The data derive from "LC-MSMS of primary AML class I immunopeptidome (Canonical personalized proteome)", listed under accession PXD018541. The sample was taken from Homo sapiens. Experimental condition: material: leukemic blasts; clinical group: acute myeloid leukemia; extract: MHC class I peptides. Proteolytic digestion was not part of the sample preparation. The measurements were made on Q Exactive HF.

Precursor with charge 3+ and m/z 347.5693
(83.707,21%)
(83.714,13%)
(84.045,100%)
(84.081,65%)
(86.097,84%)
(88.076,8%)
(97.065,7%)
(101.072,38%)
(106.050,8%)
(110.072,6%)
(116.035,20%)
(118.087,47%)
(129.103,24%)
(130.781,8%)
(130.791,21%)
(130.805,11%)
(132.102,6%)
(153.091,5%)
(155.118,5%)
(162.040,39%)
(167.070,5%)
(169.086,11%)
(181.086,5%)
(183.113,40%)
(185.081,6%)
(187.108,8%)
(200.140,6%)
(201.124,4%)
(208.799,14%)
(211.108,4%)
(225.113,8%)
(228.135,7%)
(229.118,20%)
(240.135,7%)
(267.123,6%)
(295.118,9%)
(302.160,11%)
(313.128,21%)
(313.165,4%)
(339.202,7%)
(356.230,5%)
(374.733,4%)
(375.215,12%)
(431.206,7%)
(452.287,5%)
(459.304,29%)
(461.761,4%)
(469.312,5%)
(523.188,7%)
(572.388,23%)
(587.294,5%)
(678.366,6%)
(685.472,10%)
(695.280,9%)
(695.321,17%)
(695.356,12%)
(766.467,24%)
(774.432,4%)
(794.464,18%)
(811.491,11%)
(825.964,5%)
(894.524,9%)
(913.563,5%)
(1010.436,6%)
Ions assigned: 84.045 immonium Q-NH3, 84.081 immonium K-NH3, 86.097 immonium L/I, 101.072 immonium Q, 118.087 y1, 240.135 b2-NH3, 339.202 b3-NH3, 356.230 b3, 452.287 b4-NH3, 459.304 y4, 469.312 b4, 572.388 y5, 685.472 y6
Call: KQVLLGRKV, probability 0.99
Explained intensity: 43%; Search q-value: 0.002; Source protein: Large ribosomal subunit protein uL13 (RPL13A, P40429); Observed mass: 1039.686 Da; Stretches of unproven order: K1-V3, G6-K8